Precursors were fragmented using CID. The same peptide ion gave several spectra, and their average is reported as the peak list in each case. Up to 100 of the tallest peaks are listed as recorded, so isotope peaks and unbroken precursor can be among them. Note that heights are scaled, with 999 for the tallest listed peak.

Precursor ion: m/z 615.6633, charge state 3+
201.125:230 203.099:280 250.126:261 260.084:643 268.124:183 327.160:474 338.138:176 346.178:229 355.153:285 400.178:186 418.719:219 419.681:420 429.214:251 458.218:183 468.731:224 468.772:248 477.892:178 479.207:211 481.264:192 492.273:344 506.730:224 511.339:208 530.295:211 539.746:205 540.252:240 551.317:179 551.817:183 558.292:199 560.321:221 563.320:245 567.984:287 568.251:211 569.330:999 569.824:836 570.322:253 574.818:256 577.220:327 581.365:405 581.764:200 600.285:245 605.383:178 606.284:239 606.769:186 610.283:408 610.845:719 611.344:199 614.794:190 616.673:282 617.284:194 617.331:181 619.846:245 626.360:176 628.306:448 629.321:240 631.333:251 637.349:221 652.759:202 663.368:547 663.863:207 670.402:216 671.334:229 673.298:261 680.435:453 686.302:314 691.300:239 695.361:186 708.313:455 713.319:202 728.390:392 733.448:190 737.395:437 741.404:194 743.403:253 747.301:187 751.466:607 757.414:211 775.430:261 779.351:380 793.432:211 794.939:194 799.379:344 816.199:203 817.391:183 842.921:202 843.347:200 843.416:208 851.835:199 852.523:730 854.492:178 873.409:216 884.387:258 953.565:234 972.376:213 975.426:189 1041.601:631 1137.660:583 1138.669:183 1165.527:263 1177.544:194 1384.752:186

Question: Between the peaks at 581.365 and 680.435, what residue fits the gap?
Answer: Measured gap 99.070 versus residue mass 99.068: a match to valine (V).

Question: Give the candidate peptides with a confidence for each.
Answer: N(deam)GSLFSTPSTTAVALIHK [99%]

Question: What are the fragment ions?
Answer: y5+ = 581.37; y6+ = 680.44; y7+ = 751.47; y8+ = 852.52; y9+ = 953.57; y11+ = 1137.66; y11++ = 569.33; y12++ = 619.85; y13++ = 663.37; y15++ = 793.43; b3+ = 260.08; b7+ = 708.31; b12+ = 1165.53; y9-NH3++ = 468.77; y11-H2O++ = 560.32; y12-H2O++ = 610.85; y14-NH3++ = 728.39; b4-H2O+ = 355.15; b7-NH3+ = 691.30; b10-H2O+ = 975.43; internal-PSTTA = 458.22; y11++ iso1 = 569.82; y11++ iso2 = 570.32; y12-H2O++ iso1 = 611.34; y13++ iso1 = 663.86; y11+ iso1 = 1138.67

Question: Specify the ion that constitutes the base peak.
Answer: That peak, m/z 569.330, is y11++: the last 11 residues (PSTTAVALIHK), charge 2+.

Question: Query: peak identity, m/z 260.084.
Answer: The annotation at m/z 260.084 is b3+, which stands for the first 3 residues (NGS), charge 1+.

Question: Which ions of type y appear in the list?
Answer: y5, y6, y7, y8, y9, y11, y12, y13 and y15.

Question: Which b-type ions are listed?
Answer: b3, b7 and b12.